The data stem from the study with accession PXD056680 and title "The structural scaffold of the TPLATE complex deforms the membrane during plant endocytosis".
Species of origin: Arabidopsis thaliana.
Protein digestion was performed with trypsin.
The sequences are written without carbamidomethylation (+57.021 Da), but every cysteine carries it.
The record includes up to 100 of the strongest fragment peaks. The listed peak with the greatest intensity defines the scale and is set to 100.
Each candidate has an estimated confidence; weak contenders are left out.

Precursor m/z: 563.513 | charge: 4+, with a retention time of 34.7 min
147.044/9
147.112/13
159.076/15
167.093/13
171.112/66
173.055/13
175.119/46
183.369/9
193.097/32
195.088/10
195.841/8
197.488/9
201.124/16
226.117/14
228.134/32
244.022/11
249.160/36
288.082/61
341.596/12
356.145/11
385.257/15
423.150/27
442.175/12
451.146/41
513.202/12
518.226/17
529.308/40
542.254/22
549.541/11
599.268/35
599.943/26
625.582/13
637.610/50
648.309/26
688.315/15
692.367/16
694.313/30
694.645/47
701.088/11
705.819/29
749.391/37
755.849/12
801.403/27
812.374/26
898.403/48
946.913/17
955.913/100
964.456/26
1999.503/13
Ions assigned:
y1: 175.119
y7: 801.403
y11(2+): 648.309
y12(2+): 705.819
y14(2+): 812.374
y16(2+): 898.403
y16(3+): 599.268
y17(2+): 955.913
y17(3+): 637.610
y19(3+): 694.313
b2: 171.112
b3: 228.134
y17-H2O(2+): 946.913
internal SA: 159.076
internal HG-CO: 167.093
internal DG: 173.055
internal HG: 195.088
internal DGD: 288.082
y19(3+) isotope: 694.645
Peptide call: AVGLDGDNVDHGHYSASHMLR
Conf.: 99%
Share of listed intensity explained: 56% | Backbone bonds with an ion: 9 of 20 | Observed mass: 2250.023 Da | Order not shown by the fragments: A1-V2, G6-D7, N8-V9, H11-Y14, S15-L20